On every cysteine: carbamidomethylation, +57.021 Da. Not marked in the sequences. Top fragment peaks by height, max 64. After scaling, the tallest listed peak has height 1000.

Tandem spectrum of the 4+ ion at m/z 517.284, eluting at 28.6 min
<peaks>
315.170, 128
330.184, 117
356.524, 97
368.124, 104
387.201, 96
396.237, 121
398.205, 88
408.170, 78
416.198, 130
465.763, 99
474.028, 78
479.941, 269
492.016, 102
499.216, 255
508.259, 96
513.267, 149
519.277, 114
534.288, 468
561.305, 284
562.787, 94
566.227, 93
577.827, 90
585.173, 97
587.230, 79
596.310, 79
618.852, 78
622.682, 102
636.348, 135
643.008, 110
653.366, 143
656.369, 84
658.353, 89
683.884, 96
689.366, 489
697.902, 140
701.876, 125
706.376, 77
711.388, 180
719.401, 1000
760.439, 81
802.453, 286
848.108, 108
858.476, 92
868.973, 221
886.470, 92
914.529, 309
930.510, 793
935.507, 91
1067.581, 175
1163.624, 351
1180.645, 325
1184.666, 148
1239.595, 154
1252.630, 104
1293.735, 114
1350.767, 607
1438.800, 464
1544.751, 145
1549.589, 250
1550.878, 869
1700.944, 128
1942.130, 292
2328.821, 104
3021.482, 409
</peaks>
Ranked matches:
#1 SNKGELSGLLHQLQEKER [0.99]
Molecular formula: C87H148N28O30; Monoisotopic mass: 2065.0916 Da; Intensity explained: 56%; Cleavages seen: 12 of 17; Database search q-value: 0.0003; Taxon: Mus musculus; Residues the ladder does not order: S1-K3, E15-R18
Peak identities: b6^2 (315.17), b3 (330.18), y8^3 (356.52), b4 (387.20), y7^2 (465.76), y12^3 (479.94), b5-NH3 (499.22), y8^2 (534.29), y4 (561.31), y5 (689.37), y12^2 (719.40), y6 (802.45), a9 (858.48), y15^2 (868.97), b9 (886.47), y7 (930.51), y8 (1067.58), y9-NH3 (1163.62), y9 (1180.65), y10 (1293.74), y11 (1350.77), y13 (1550.88)

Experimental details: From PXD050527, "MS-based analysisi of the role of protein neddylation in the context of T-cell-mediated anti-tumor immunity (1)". The sample under study is from Mus musculus. Conditions of this sample: extract: SDS-PAGE lane, in-gel tryptic digest. The sample was digested using trypsin. Data acquired on timsTOF Pro.